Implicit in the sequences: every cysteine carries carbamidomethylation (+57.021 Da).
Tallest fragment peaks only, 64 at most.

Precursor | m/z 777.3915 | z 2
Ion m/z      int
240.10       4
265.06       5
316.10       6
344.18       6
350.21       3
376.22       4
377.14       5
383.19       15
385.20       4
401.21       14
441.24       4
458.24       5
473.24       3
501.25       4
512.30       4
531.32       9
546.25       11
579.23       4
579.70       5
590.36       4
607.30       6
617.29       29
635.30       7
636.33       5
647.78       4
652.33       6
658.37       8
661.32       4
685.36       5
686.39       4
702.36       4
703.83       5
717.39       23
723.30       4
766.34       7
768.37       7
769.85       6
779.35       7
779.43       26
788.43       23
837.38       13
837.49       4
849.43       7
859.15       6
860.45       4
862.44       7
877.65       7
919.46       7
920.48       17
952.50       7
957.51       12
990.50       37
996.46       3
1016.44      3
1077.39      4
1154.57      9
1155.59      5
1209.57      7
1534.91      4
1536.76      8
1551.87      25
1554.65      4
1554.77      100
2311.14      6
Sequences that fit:
1. EGK(+86.04)YAMAWGVVEK, probability 0.90
Monoisotopic mass: 1552.7596 Da
Mass error: +5.7 ppm
Matched intensity: 32%
Bond coverage: 6 of 12
Protein's organism: Mus musculus
Neutral mass: 1552.768 Da
Stretches of unproven order: E1-K3, G9-K13
Peaks accounted for: {"b3-H2O": 383.19, "b3": 401.21, "y5": 531.32, "b4-H2O": 546.25, "b5-H2O": 617.29, "b5": 635.30, "y6": 717.39, "b6": 766.34, "y7": 788.43, "b7": 837.38, "y8": 919.46, "y9": 990.50}

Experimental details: The sample derives from Mus musculus. Proteins were subjected to digestion with trypsin. The instrument was timsTOF Pro. Fragments with a clear isotope pattern were recalculated as singly charged ions.